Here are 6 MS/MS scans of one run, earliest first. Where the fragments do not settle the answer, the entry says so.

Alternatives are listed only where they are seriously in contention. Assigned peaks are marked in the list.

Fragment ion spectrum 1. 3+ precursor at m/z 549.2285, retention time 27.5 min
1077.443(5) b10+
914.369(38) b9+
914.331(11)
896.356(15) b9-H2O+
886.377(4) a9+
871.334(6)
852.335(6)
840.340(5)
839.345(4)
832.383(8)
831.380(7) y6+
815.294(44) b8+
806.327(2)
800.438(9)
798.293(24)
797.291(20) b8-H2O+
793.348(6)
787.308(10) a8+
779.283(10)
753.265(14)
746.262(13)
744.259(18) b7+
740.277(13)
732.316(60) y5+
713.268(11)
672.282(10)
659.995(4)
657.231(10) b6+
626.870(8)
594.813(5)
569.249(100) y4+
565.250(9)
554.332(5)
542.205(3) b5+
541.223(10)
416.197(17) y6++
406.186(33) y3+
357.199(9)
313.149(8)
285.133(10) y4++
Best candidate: SLTSEDSAVYYC(cam)AR with an aluminium ion in place of three protons (+23.958 Da); the site is not settled
Confidence in the match: strong
Other candidates: nothing close
Neutral mass: 1644.664 Da

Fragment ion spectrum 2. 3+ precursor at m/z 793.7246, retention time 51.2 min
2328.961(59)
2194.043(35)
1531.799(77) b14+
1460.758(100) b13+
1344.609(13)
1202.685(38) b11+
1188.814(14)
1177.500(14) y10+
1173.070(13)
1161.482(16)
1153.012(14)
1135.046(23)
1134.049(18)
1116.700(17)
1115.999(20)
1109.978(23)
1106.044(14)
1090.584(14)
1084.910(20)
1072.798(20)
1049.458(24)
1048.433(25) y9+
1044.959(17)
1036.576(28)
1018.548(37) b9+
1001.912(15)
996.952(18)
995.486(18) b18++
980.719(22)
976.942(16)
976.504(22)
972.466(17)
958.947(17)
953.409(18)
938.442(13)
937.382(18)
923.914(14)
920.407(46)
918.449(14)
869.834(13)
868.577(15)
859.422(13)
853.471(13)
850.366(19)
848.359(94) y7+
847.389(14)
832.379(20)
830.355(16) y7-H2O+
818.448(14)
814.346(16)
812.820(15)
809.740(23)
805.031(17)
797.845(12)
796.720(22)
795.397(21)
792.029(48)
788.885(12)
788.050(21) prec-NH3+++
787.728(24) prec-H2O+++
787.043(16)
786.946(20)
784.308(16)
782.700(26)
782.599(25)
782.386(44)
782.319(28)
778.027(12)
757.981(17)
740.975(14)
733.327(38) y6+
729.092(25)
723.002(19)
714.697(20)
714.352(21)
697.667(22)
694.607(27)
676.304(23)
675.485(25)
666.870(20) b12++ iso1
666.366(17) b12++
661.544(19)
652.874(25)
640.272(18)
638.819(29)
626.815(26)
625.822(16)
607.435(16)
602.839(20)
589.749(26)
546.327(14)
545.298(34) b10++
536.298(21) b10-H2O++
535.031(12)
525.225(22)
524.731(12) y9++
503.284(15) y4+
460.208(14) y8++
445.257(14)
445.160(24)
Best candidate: LASYLDKVQALEEAN(deam)N(deam)DLENK
Confidence in the match: weak
Other candidates: nothing close
Neutral mass: 2378.152 Da

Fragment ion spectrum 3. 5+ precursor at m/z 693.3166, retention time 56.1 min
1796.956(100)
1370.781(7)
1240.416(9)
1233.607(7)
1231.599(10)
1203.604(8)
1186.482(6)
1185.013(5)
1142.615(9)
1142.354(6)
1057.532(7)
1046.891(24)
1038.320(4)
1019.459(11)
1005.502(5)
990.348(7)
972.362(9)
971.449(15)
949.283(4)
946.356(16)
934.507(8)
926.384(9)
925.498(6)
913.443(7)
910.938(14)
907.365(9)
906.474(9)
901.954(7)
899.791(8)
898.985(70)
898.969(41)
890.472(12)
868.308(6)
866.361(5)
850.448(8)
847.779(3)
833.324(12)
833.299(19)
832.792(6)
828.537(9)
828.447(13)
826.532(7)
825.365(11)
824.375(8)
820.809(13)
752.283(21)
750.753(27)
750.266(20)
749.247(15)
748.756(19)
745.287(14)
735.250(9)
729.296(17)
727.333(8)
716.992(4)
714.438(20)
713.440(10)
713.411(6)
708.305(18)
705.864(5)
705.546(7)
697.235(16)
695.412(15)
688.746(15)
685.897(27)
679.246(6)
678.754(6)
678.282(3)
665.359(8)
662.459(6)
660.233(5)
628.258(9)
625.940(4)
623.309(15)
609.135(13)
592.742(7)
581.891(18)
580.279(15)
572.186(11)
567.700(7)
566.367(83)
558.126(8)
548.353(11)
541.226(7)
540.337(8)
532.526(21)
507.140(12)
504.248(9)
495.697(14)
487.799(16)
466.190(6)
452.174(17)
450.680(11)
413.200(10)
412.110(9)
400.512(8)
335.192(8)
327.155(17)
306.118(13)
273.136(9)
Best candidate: no confident match
Neutral mass: 3461.547 Da

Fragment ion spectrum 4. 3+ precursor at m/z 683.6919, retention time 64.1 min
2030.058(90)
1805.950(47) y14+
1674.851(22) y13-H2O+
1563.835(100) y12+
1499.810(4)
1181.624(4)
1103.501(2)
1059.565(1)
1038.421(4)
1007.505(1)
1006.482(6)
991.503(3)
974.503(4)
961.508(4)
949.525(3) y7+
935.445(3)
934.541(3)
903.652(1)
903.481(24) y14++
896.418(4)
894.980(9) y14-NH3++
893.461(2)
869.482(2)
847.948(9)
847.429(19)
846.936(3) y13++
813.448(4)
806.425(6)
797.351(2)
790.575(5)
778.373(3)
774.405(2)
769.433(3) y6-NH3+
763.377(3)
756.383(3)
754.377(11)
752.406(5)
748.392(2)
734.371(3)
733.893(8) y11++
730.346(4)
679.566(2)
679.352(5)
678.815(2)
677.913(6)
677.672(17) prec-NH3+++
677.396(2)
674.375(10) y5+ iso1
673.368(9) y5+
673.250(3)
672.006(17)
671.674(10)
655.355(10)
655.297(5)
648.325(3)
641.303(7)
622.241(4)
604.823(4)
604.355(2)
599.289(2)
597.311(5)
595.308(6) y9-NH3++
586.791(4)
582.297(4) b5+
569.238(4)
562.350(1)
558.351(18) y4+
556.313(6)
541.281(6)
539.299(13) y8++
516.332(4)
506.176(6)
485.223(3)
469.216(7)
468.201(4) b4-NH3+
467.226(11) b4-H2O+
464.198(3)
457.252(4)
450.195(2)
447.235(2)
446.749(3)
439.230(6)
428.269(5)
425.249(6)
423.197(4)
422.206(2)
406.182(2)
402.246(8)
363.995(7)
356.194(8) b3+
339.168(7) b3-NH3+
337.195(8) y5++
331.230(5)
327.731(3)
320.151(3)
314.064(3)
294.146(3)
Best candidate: QNLEPLFEQYIN(deam)NLRR picked at isotope +1
Confidence in the match: strong
Other candidates: nothing close
Calculated mass: 2047.0487 Da | Backbone bonds with an ion: 8 of 15 | Neutral mass: 2048.054 Da (M+1 peak)

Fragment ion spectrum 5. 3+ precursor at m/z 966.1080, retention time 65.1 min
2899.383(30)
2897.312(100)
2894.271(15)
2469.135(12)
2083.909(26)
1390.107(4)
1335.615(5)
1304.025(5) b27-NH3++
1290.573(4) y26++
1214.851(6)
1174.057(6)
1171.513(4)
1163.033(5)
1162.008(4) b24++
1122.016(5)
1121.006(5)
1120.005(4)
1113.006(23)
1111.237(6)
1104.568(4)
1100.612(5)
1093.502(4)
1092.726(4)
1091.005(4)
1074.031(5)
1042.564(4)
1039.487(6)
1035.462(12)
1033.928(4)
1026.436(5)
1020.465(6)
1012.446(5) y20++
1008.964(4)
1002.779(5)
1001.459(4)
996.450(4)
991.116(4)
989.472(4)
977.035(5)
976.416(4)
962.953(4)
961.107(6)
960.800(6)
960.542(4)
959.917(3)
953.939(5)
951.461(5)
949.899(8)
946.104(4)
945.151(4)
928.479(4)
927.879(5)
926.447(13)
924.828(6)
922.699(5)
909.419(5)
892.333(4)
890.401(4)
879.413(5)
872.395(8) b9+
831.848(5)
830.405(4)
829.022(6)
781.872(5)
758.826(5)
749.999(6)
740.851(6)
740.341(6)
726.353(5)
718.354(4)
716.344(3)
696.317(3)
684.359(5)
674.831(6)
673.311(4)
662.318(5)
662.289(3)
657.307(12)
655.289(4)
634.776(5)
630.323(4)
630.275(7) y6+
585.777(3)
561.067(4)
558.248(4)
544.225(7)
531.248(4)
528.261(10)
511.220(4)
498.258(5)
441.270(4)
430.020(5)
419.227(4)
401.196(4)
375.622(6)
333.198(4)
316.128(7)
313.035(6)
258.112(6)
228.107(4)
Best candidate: ADEGEVSALVC(cam)DNGSGMVKAGFAGDDAPR picked at isotope +1
Confidence in the match: very weak
Other candidates: nothing close
Neutral mass: 2895.302 Da (M+1 peak)

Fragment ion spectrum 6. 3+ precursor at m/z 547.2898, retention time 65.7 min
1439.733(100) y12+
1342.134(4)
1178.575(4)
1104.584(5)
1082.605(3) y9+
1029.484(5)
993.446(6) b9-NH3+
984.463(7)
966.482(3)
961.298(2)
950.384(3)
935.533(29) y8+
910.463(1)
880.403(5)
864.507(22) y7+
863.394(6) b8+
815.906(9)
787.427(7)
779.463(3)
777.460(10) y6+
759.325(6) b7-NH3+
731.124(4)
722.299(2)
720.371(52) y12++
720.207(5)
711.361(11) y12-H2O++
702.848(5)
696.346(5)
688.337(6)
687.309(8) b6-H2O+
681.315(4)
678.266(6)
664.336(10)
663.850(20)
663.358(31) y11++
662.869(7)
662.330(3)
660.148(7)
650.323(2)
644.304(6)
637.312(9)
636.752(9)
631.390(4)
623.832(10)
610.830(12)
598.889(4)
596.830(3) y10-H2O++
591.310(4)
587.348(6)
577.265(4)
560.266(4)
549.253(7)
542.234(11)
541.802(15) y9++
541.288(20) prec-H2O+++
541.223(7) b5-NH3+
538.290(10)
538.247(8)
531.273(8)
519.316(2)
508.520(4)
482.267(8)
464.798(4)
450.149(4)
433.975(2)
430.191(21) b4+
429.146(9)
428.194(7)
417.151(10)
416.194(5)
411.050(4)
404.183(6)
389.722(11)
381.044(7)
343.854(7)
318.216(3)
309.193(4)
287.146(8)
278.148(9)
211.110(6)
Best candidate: SLNN(deam)QFASFIDKVR
Confidence in the match: weak
Other candidates: SLN(deam)NQFASFIDKVR - very weak; SLNNQ(deam)FASFIDKVR - very weak
Neutral mass: 1638.848 Da

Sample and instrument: The specimen is from Chlamydomonas reinhardtii. The study asks how mitochondrial complex I, including the ferredoxin bridge and carbonic anhydrase domain, is assembled in Chlamydomonas reinhardtii, focusing on the assembly factor NDUFAF3. Mitochondria from a strain with C-terminally 3xFLAG-tagged NDUFAF3 were used for anti-FLAG immunoprecipitations, compared with wild-type mitochondria. Protein G immunoprecipitations with or without TYKY antibodies were also run, and interacting proteins were identified by mass spectrometry. Sample conditions: material: purified mitochondria; extract: immunoprecipitation eluate. The proteins had been digested by trypsin. Spectra from Q Exactive.